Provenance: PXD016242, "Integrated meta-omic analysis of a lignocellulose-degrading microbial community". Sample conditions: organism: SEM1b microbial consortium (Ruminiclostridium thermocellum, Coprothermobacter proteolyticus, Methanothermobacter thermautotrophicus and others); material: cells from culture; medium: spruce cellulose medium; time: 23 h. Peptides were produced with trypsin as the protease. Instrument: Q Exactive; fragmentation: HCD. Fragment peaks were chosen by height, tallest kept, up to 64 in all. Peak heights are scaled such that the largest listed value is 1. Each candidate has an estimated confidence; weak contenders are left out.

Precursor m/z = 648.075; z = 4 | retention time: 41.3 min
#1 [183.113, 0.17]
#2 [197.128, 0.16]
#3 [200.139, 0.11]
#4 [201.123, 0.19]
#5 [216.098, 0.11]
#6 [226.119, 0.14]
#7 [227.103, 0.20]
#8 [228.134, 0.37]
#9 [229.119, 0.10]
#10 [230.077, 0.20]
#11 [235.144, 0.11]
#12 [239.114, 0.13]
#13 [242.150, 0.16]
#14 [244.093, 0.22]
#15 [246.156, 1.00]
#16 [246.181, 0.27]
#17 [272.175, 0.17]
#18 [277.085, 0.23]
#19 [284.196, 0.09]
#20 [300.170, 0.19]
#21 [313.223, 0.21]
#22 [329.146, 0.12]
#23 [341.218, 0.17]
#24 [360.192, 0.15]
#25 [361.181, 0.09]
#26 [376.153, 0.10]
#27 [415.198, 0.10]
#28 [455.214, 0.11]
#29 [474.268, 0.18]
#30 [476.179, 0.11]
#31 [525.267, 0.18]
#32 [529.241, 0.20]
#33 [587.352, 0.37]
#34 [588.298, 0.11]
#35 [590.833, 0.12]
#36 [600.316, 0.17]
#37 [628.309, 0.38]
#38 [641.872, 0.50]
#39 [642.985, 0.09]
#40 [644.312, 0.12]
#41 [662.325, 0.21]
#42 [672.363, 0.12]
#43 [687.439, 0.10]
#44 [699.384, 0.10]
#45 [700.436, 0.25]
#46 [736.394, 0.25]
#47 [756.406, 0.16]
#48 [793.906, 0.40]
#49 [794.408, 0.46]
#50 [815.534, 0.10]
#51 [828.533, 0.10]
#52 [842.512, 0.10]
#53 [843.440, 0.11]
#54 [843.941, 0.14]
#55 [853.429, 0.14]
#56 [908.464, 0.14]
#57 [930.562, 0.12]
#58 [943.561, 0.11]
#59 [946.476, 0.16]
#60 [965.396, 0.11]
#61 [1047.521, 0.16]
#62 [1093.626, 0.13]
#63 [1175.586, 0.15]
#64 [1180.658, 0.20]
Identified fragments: 246.181 -> y2 +VK; 687.439 -> y6; 815.534 -> y7 +K; 930.562 -> y8 +D; 1093.626 -> y9 +Y; 1180.658 -> y10 +S; 590.833 -> y10++; 672.363 -> y11++ +Y; 736.394 -> y13++ +GA; 793.906 -> y14++ +D; 843.440 -> y15++ +V; 300.170 -> b2 +IW; 415.198 -> b3 +D; 529.241 -> b4 +N; 628.309 -> b5 +V; 272.175 -> a2; 600.316 -> a5; 244.093 -> int. DGA; 329.146 -> int. DNV; 341.218 -> int. VQI; 376.153 -> int. VM(ox)E; 476.179 -> int. DNVM(ox); 794.408 -> y14++ 13C; 843.941 -> y15++ 13C
Proposed sequence: IWDNVM(ox)EVDGAYSYDKTVQIVK (prob. 0.90)
Chemical formula: C116H177N27O38S | Explained intensity: 37% | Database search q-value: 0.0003 | Protein: Extracellular solute-binding protein family 1 (Cthe_1020, A3DE73) | Species: Acetivibrio thermocellus | Precursor neutral mass: 2588.271 Da